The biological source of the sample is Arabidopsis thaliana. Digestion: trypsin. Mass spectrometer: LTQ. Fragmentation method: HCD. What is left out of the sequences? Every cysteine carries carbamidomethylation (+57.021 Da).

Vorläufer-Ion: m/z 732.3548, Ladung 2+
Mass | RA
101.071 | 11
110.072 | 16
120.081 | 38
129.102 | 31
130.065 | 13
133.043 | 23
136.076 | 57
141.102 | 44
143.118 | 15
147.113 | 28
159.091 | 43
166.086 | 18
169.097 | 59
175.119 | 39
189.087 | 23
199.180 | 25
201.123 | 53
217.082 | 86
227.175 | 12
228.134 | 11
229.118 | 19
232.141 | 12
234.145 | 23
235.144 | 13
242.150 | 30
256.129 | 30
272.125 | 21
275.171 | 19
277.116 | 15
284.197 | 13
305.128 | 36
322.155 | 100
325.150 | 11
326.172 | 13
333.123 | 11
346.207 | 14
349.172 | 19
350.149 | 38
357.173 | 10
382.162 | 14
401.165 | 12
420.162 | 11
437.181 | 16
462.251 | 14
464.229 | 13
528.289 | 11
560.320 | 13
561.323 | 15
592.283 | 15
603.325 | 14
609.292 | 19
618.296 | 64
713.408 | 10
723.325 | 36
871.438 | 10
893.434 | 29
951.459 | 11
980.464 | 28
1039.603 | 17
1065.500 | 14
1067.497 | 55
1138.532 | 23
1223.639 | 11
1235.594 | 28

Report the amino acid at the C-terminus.
R, that is, arginine.

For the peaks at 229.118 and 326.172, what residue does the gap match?
The gap comes to 97.054. The residue that fits is proline (P), residue mass 97.053.

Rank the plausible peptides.
DLPASSGIMQTMGR (0.99)

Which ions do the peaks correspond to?
175.119,y1 +R
232.141,y2 +G
464.229,y4 +TM
592.283,y5 +Q
723.325,y6 +M
893.434,y8 +GI
980.464,y9 +S
1067.497,y10 +S
1138.532,y11 +A
1235.594,y12 +P
618.296,y12^2+
229.118,b2 +DL
326.172,b3 +P
609.292,y12-H2O^2+
201.123,a2
256.129,int. PAS
101.071,imm(Q)